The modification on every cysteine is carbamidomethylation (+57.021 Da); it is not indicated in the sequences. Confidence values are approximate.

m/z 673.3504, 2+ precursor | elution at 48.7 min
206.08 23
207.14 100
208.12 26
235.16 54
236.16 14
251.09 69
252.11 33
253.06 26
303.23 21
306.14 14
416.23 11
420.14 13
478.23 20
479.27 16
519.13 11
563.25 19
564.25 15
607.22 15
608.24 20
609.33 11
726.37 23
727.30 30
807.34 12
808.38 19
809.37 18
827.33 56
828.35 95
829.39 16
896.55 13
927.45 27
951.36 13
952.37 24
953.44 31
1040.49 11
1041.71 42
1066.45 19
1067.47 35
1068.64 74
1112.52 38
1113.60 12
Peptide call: SFANVTYFIGAR [0.99]
Theoretical neutral mass: 1344.6826 Da
Mass error: +2.7 ppm
Matched intensity: 29%
Backbone bonds with an ion: 8 of 11
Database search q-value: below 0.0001
Source protein: ATP phosphoribosyltransferase regulatory subunit (hisZ, O34459)
Protein positions: 374-385
Taxon: Bacillus subtilis
Ions assigned: a2 207.14, b2 235.16, y3 303.23, b3 306.14, y4 416.23, b4 420.14, b5 519.13, y5 563.25, y6 726.37, y7 827.33, y9 1040.49

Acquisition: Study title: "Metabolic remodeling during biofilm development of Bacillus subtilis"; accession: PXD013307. The sample analysed here came from Bacillus subtilis subsp. subtilis NCIB 3610 = ATCC 6051 = DSM 10. Recorded for this sample: strain: NCIB 3610; material: pellicle biofilm cells; time: 32 h. The enzyme used for digestion was trypsin. Precursor fragmentation: HCD. Fragment m/z values are accurate only to about 0.5.